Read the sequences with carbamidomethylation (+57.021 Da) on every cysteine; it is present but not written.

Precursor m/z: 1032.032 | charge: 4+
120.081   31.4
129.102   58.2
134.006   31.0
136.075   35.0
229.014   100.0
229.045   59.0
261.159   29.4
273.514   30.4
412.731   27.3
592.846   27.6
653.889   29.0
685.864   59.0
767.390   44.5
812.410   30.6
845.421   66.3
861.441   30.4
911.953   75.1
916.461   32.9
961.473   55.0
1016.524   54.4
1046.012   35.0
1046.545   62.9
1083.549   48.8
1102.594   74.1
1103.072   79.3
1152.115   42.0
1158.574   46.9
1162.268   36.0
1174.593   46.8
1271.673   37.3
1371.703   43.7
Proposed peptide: KGNYAERVGAGAPVYM(ox)AAVLEYLTAEILELAGNAARDNK
ID confidence: probable
Modifications: oxidation on M16
Chemical formula: C181H290N50O58S
Calculated monoisotopic mass: 4124.1001 Da
Explained intensity: 52%
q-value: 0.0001
Measured neutral mass: 4124.099 Da
Stretches of unproven order: K1-A10, G11-A12, M16-A18, L20-L28, E29-L30, G32-D37, N38-K39
Peak annotations:
120.081   31.4 [n/a]
129.102   58.2 [y1-H2O+]
134.006   31.0 [n/a]
136.075   35.0 [immonium Y]
229.014   100.0 [n/a]
229.045   59.0 [n/a]
261.159   29.4 [y2+]
273.514   30.4 [n/a]
412.731   27.3 [n/a]
592.846   27.6 [n/a]
653.889   29.0 [n/a]
685.864   59.0 [b14++]
767.390   44.5 [b15++]
812.410   30.6 [n/a]
845.421   66.3 [y8+]
861.441   30.4 [n/a]
911.953   75.1 [b18++]
916.461   32.9 [y9+]
961.473   55.0 [b19++]
1016.524   54.4 [n/a]
1046.012   35.0 [n/a]
1046.545   62.9 [b10+]
1083.549   48.8 [n/a]
1102.594   74.1 [y20++]
1103.072   79.3 [n/a]
1152.115   42.0 [y21++]
1158.574   46.9 [y11+]
1162.268   36.0 [n/a]
1174.593   46.8 [b12+]
1271.673   37.3 [b13+]
1371.703   43.7 [n/a]

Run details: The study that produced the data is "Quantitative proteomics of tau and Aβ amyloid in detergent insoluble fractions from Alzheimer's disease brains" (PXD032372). Sample from Homo sapiens. Sample details: material: frontal cortex; clinical group: Alzheimer's disease. Enzyme: Lys-N. The mass spectrometer used was Orbitrap Eclipse, with HCD as the fragmentation method.